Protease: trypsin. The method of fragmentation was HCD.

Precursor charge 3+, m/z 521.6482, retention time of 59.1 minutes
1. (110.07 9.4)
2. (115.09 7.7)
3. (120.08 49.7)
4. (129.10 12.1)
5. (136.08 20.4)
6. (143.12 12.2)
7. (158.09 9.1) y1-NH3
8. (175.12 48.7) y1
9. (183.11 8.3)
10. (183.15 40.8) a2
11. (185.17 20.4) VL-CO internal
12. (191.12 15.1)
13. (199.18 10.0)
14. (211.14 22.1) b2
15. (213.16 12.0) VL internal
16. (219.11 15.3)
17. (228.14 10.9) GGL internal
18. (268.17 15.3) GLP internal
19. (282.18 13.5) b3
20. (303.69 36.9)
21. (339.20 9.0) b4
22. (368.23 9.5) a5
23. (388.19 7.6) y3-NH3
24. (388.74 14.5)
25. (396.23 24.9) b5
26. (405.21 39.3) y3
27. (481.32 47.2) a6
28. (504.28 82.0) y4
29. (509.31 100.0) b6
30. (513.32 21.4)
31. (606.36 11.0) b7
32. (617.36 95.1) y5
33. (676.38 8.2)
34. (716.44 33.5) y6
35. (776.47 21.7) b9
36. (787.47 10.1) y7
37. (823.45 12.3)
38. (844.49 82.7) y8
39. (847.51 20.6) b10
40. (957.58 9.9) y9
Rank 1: PLAGGLPIGAVLVTER
Reliability: almost certain, 99%
Explained intensity: 76%; Cleavages seen: 13 of 15; Measured neutral mass: 1561.923 Da